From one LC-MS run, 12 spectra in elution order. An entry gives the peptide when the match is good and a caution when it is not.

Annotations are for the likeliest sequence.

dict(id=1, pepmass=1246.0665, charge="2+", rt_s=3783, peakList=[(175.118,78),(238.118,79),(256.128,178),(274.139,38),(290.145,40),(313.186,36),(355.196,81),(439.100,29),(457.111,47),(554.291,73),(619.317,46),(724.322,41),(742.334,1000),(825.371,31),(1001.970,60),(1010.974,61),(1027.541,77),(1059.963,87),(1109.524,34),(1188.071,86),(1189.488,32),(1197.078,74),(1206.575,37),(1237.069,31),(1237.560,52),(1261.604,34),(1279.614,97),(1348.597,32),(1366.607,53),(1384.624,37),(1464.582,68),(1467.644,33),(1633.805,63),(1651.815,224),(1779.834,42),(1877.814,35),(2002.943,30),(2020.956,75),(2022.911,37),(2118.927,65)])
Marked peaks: y1 = 175.118, y2 = 290.145, y6 = 742.334, y12 = 1464.582, y16 = 1877.814, y19 = 2118.927, y19++ = 1059.963, b3 = 274.139, b11 = 1027.541, y6-H2O = 724.322, y7-H3PO4 = 825.371, y12-H3PO4 = 1366.607, y13-H3PO4 = 1467.644, y16-H3PO4 = 1779.834, y19-H3PO4 = 2020.956, y19-H3PO4++ = 1010.974, b3-H2O = 256.128, b4-H2O = 355.196, b12-NH3++ = 554.291, b17-H3PO4 = 1651.815, p-H3PO4++ = 1197.078, p-NH3++ = 1237.560, internal PSK = 313.186
Peptide call: ATTVPGSPSKTPEEVST[+79.9663]PPEEDR [85%]
Mods: phosphorylation on T17 | Intensity explained: 76% | Order not fixed by the main ion series: A1-T3, P5-S7, P8-T11, P12-T17, P18-E21

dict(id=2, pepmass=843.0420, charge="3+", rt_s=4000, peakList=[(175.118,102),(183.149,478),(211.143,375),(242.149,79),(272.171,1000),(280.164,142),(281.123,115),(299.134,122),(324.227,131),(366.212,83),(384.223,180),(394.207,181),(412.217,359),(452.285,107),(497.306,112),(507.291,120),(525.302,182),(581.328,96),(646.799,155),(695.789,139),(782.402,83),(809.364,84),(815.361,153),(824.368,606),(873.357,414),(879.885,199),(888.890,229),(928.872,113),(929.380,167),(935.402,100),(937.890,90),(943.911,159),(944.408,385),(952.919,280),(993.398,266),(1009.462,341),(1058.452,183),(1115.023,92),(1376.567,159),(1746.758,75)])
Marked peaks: y1 = 175.118, y2 = 272.171, y11++ = 695.789, y14++ = 873.357, y17++ = 1058.452, b4 = 299.134, b5 = 412.217, b6 = 525.302, b8 = 782.402, y11-H3PO4++ = 646.799, y14-H3PO4++ = 824.368, y15-H3PO4++ = 888.890, y15-H2O++ = 928.872, y16-H3PO4++ = 952.919, y16-NH3++ = 993.398, y17-H3PO4++ = 1009.462, b4-H2O = 281.123, b5-H2O = 394.207, b6-H2O = 507.291, a5 = 384.223, a6 = 497.306, internal PI-CO = 183.149, internal PI = 211.143, internal IQ = 242.149, internal PII = 324.227, internal PIIQ = 452.285, internal PIIQE = 581.328, y15-H2O++ 13C = 929.380
Peptide call: GGSPIIQEPEEPSEHREESS[+79.9663]PR [75%] or GGSPIIQEPEEPSEHREES[+79.9663]SPR [5%] or GGSPIIQEPEEPS[+79.9663]EHREESSPR [5%]
Positional isomers that this scan does not fully resolve.

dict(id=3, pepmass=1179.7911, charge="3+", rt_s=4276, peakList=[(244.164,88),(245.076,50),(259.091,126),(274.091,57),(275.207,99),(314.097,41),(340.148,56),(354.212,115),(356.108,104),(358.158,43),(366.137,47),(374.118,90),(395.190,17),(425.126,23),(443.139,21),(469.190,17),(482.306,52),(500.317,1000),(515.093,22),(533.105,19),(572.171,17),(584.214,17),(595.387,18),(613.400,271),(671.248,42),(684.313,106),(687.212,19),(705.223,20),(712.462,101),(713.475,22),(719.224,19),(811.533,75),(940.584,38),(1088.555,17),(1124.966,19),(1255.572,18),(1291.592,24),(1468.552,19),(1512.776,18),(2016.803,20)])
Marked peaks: y2 = 275.207, y4 = 500.317, y5 = 613.400, y6 = 712.462, y7 = 811.533, y8 = 940.584, y25++ = 1468.552, b3 = 358.158, y4-H2O = 482.306, y14-H3PO4 = 1512.776, y20-H3PO4++ = 1124.966, b3-H2O = 340.148, b4-H2O = 469.190, b5-H2O = 584.214, b6-H2O = 671.248, internal ED = 245.076, internal EE = 259.091, internal PQK = 354.212, internal EED-H2O = 356.108, internal EED = 374.118
Peptide call: EVEEDSEDEEM[+15.9949]SEDEEDDS[+79.9663]SGEEVVIPQKK [25%] or EVEEDSEDEEM[+15.9949]SEDEEDDSS[+79.9663]GEEVVIPQKK [25%] or EVEEDSEDEEM[+15.9949]S[+79.9663]EDEEDDSSGEEVVIPQKK [25%] or EVEEDS[+79.9663]EDEEM[+15.9949]SEDEEDDSSGEEVVIPQKK [15%]
Positional isomers that this scan does not fully resolve.

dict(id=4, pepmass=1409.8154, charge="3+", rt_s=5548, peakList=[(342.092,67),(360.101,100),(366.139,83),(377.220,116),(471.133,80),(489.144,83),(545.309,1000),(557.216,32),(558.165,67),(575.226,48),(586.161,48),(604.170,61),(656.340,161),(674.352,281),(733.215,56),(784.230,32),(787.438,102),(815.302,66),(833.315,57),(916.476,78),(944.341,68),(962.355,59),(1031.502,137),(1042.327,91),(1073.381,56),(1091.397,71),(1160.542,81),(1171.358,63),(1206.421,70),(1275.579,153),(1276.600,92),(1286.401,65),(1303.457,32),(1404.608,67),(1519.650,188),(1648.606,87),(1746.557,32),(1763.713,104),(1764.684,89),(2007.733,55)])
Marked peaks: y3 = 377.220, y5 = 545.309, y6 = 674.352, y7 = 787.438, y8 = 916.476, y9 = 1031.502, y10 = 1160.542, y11 = 1275.579, y12 = 1404.608, y13 = 1519.650, y15 = 1763.713, b5 = 575.226, b7 = 833.315, b8 = 962.355, b9 = 1091.397, b10 = 1206.421, y6-H2O = 656.340, b5-H2O = 557.216, b7-H2O = 815.302, b8-H2O = 944.341, b9-H2O = 1073.381, b11-H2O = 1303.457, internal EDD-H2O = 342.092, internal EDD = 360.101, internal EEDD = 489.144
Peptide call: KEDSDEEEEDDS[+79.9663]EEDDEDDEDEDEDEDEIEPAVMK [98%]
Mods: phosphorylation on S12 | Intensity explained: 77% | Order not fixed by the main ion series: K1-D5, D11-E20, D21-E22, P31-A32, V33-K35

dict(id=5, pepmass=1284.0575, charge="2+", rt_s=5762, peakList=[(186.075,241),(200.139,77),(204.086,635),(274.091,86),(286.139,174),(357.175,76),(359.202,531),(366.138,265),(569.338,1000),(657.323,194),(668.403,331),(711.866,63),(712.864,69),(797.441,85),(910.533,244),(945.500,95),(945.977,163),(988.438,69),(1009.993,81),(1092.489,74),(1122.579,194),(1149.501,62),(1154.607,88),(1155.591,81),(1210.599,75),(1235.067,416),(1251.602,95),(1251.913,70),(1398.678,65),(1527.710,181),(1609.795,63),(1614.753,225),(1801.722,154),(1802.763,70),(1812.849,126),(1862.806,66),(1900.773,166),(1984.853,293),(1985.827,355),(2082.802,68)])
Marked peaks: y3 = 359.202, y5 = 569.338, y6 = 668.403, y7 = 797.441, y8 = 910.533, y10 = 1154.607, y12 = 1398.678, y13 = 1527.710, y14 = 1614.753, y18 = 2082.802, b3 = 286.139, b4 = 357.175, b7 = 657.323, y11-H2O = 1251.602, y16-H3PO4 = 1812.849, y18-H3PO4 = 1984.853, y20-H3PO4++ = 1092.489, b17-H3PO4 = 1801.722, b18-H3PO4 = 1900.773, p-H3PO4++ = 1235.067, internal AK = 200.139
Peptide call: VADAKGDS[+79.9663]ESEEDEDLEVPIPSR [90%] or VADAKGDSES[+79.9663]EEDEDLEVPIPSR [5%]
Positional isomers that this scan does not fully resolve.
Mods: phosphorylation on S8 | Intensity explained: 62% | Order not fixed by the main ion series: V1-D3, G6-D7, S8-E9, E12-D13, E14-D15, P19-I20, P21-R23

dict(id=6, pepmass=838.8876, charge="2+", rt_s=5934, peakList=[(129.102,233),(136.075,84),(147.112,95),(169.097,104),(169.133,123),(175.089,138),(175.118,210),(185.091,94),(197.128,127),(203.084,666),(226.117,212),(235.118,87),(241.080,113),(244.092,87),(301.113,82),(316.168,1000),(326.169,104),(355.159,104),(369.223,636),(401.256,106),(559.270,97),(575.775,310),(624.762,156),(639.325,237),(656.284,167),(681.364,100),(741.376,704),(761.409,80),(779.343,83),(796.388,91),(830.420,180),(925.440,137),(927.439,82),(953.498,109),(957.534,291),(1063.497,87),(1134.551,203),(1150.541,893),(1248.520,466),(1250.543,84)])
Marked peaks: y1 = 175.118, y3 = 369.223, y7 = 779.343, y11 = 1248.520, y11++ = 624.762, b2 = 203.084, b3 = 316.168, y7-H3PO4 = 681.364, y8-H3PO4 = 796.388, y9-H3PO4 = 925.440, y11-H3PO4 = 1150.541, y11-H3PO4++ = 575.775, a2 = 175.089, internal PQ = 226.117, internal PQE = 355.159
Peptide call: MALLPQEDATAS[+79.9663]PPR [90%] or MALLPQEDAT[+79.9663]ASPPR [10%]
Positional isomers that this scan does not fully resolve.
Mods: phosphorylation on S12 | Intensity explained: 58% | Order not fixed by the main ion series: M1-A2, P5-D8, A9-S12

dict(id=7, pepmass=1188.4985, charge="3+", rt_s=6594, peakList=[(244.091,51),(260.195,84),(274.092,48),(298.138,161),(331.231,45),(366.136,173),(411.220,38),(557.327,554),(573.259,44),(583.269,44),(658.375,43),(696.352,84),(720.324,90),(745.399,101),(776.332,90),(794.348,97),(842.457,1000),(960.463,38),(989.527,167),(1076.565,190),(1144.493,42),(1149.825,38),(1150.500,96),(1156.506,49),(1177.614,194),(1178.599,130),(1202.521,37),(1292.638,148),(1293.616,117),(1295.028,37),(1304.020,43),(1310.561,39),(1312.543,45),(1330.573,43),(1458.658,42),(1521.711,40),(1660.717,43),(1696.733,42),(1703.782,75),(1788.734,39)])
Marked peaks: y2 = 260.195, y3 = 331.231, y5 = 557.327, y6 = 658.375, y7 = 745.399, y8 = 842.457, y9 = 989.527, y10 = 1076.565, y11 = 1177.614, y12 = 1292.638, y14 = 1521.711, b7 = 720.324, b16 = 1788.734, b6-H2O = 573.259, b12-NH3 = 1312.543, internal PEA = 298.138, internal PEAI = 411.220, internal PSTPEA = 583.269
Peptide call: GFADSLEQTNHEKDSESS[+79.9663]NDDTSFPSTPEAIK [30%] or GFADSLEQTNHEKDSES[+79.9663]SNDDTSFPSTPEAIK [25%] or GFADSLEQTNHEKDS[+79.9663]ESSNDDTSFPSTPEAIK [20%] or GFADS[+79.9663]LEQTNHEKDSESSNDDTSFPSTPEAIK [10%]
Positional isomers that this scan does not fully resolve.

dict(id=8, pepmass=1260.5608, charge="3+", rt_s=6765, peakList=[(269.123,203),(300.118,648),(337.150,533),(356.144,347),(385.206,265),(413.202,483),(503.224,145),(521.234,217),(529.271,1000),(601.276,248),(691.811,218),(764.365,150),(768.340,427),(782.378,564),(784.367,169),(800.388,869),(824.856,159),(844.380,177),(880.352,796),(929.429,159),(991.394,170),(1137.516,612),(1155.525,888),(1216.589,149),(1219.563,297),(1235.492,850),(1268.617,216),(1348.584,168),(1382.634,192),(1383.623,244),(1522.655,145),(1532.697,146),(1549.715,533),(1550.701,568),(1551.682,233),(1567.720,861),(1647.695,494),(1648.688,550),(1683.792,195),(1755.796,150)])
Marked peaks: y4 = 529.271, y7 = 880.352, y10 = 1235.492, y11 = 1348.584, y14 = 1647.695, b12 = 1219.563, b13 = 1382.634, b16 = 1683.792, y7-H3PO4 = 782.378, y8-H2O = 991.394, y10-H3PO4 = 1137.516, y14-H3PO4 = 1549.715, b3-H2O = 337.150, b5-H2O = 521.234, internal PSD = 300.118, internal PEE = 356.144, internal PSDL = 413.202, y14 13C = 1648.688
Peptide call: EPQPSPPAQETGYSTLAQSYPSDLPEEPSS[+79.9663]PQER [20%] or EPQPSPPAQETGYSTLAQS[+79.9663]YPSDLPEEPSSPQER [15%] or EPQPS[+79.9663]PPAQETGYSTLAQSYPSDLPEEPSSPQER [5%] or EPQPSPPAQETGYSTLAQSY[+79.9663]PSDLPEEPSSPQER [5%]
Positional isomers that this scan does not fully resolve.

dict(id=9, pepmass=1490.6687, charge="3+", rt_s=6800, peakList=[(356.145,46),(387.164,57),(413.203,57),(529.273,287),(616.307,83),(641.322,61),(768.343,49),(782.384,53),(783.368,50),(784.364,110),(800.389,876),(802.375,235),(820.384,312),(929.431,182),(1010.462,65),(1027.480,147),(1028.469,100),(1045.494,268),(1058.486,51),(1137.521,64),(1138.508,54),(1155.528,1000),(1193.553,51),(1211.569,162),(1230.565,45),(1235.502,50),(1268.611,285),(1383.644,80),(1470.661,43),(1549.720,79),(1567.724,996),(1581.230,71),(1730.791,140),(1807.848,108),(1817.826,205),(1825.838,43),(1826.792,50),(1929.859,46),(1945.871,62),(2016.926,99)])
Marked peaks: y4 = 529.273, y5 = 616.307, y7 = 800.389, y8 = 929.431, y9 = 1058.486, y10 = 1155.528, y11 = 1268.611, y12 = 1383.644, y13 = 1470.661, y14 = 1567.724, y14++ = 784.364, y15 = 1730.791, y16 = 1817.826, y17 = 1945.871, y18 = 2016.926, y29++ = 1581.230, b7 = 820.384, b9 = 1045.494, y7-H2O = 782.384, y7-NH3 = 783.368, y10-H2O = 1137.521, y10-NH3 = 1138.508, y14-H2O = 1549.720, b3-H2O = 387.164, b7-H2O = 802.375, b9-H2O = 1027.480, b9-NH3 = 1028.469, b11-H3PO4 = 1211.569, b33-H2O++ = 1826.792, internal PEE = 356.145, internal PSDL = 413.203
Peptide call: EFQTGKEPQPS[+79.9663]PPAQETGYSTLAQSYPSDLPEEPSSPQER [85%]
Mods: phosphorylation on S11 | Intensity explained: 92% | Order not fixed by the main ion series: E1-E7, P8-Q9, P10-S11, P12-L22, P34-S35, P37-R40

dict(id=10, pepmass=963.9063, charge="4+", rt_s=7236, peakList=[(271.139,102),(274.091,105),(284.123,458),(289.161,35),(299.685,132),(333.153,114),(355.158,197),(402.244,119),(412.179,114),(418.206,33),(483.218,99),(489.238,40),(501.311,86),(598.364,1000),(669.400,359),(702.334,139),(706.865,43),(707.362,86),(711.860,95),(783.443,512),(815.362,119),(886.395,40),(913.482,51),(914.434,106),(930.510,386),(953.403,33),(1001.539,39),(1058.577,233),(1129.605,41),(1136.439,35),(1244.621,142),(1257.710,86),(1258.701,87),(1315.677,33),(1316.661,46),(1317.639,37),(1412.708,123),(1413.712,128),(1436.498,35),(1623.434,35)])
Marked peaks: y2 = 289.161, y3 = 402.244, y4 = 501.311, y5 = 598.364, y5++ = 299.685, y6 = 669.400, y7 = 783.443, y8 = 930.510, y9 = 1001.539, y10 = 1058.577, y11 = 1129.605, y12 = 1244.621, y13 = 1315.677, y14 = 1412.708, y14++ = 706.865, b3 = 271.139, b4 = 418.206, b5 = 489.238, y8-NH3 = 913.482, internal PAD = 284.123, internal NFA = 333.153, internal APAD = 355.158, internal PADAG = 412.179, internal PADAGA = 483.218, y14 13C = 1413.712
Peptide call: GVNFAEEPMHS[+79.9663]DSEDGEEEEAAPADAGAFNAPVINR [45%] or GVNFAEEPMHSDS[+79.9663]EDGEEEEAAPADAGAFNAPVINR [45%]
Positional isomers that this scan does not fully resolve.
Protein: Protein kinase cAMP-dependent type II regulatory subunit beta (PRKAR2B, F6Q503)

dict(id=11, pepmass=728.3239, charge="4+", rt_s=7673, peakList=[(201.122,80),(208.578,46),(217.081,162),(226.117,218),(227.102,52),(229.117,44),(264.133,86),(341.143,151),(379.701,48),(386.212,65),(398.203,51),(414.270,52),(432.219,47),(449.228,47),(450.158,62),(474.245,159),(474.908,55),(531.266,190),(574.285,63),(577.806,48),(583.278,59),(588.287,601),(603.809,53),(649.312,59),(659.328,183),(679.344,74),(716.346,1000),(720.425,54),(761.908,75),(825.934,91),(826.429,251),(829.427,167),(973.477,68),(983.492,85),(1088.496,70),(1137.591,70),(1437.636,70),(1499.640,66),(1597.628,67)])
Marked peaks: y4 = 474.245, y5 = 531.266, y6 = 588.287, y7 = 659.328, y8 = 716.346, y9 = 829.427, y11 = 973.477, y12 = 1088.496, b14 = 1597.628, y4-NH3++ = 229.117, b14-H3PO4 = 1499.640, internal SL = 201.122, internal PQ = 226.117, internal PQD = 341.143
Peptide call: DSS[+79.9663]PPGPRPTAFFC[+57.0215]PQDGSLGAGGPAMR [60%] or DS[+79.9663]SPPGPRPTAFFC[+57.0215]PQDGSLGAGGPAMR [20%] or DSSPPGPRPT[+79.9663]AFFC[+57.0215]PQDGSLGAGGPAMR [5%]
Positional isomers that this scan does not fully resolve.
Protein: G protein-regulated inducer of neurite outgrowth 1 (GPRIN1, H9FPJ5)

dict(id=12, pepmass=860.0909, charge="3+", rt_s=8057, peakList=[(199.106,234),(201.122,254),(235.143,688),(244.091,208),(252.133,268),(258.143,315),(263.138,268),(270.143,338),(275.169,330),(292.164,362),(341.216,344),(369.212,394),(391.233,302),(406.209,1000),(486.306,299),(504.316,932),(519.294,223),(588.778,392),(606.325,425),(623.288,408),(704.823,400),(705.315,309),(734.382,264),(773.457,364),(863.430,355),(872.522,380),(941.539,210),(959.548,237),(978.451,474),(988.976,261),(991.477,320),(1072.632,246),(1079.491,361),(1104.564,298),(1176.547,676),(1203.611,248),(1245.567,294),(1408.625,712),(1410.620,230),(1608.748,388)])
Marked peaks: y2 = 275.169, y3 = 406.209, y4 = 519.294, y5 = 606.325, y6 = 734.382, y7 = 863.430, y8 = 978.451, y9 = 1079.491, y10 = 1176.547, y10++ = 588.778, b2 = 263.138, b3 = 391.233, b4 = 504.316, b7 = 773.457, b8 = 872.522, b9 = 959.548, b10 = 1072.632, y2-NH3 = 258.143, y11-H3PO4 = 1245.567, y11-H3PO4++ = 623.288, y12-H3PO4 = 1408.625, y12-H3PO4++ = 704.823, y14-H3PO4 = 1608.748, y18-H3PO4++ = 988.976, b4-H2O = 486.306, b9-H2O = 941.539, a2 = 235.143, internal PT = 199.106, internal SL = 201.122, internal PTA-H2O = 252.133, internal PTA = 270.143, internal YK = 292.164, internal PTAV = 369.212
Peptide call: VYKLPTAVSLYS[+79.9663]PTDEQSIMQK [99%]
Mods: phosphorylation on S12 | Intensity explained: 87% | Order not fixed by the main ion series: V1-Y2, P5-A7, Y11-S12, Q21-K22

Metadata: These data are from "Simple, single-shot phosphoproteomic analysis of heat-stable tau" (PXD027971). Species in the dataset: Macaca mulatta and Rattus norvegicus. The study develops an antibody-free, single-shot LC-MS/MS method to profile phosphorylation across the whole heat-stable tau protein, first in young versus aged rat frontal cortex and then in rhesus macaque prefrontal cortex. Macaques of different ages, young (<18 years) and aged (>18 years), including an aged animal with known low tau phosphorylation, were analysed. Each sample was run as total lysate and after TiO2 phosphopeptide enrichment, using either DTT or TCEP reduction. Sample details: material: dorsolateral prefrontal cortex; time: 19.5 years of age; age group: aged, low tau phosphorylation; extract: heat-stable fraction, TiO2 phosphopeptide enrichment. The protein sample was treated with trypsin for digestion. Instrument | Q Exactive.